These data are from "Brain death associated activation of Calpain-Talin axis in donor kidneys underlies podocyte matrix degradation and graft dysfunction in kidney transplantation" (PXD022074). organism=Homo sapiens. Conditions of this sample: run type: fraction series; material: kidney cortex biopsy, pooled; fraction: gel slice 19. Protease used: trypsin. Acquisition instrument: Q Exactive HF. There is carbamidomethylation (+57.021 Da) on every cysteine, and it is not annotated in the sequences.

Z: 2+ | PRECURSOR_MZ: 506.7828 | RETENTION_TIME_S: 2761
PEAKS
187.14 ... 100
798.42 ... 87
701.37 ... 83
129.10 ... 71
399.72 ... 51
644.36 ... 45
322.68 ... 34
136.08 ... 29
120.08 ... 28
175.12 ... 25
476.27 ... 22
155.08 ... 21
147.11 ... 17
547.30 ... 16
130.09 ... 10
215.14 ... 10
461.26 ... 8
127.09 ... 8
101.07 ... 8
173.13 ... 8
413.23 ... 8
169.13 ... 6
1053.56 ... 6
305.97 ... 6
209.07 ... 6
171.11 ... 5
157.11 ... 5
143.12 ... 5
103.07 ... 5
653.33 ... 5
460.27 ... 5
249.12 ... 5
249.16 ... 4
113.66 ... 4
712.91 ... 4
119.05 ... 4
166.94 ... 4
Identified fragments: 127.09 [internal PG-28]; 155.08 [internal PG]; 157.11 [y1-18]; 175.12 [y1]; 187.14 [a2]; 215.14 [b2]; 322.68 [y5^2]; 399.72 [y7^2]; 460.27 [y3]; 547.30 [y4]; 644.36 [y5]; 701.37 [y6]; 798.42 [y7]
Candidate sequences:
1) TLPGPSWVR | secure, 99%
Theoretical neutral mass: 1011.5502 Da; Mass error: +0.9 ppm; Bond coverage: 6 of 8; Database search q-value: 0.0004; From protein: Alpha-ketoglutarate-dependent dioxygenase alkB homolog 7, mitochondrial (ALKBH7, Q9BT30); Protein positions: 11-19; Organism: Homo sapiens; Precursor neutral mass: 1011.551 Da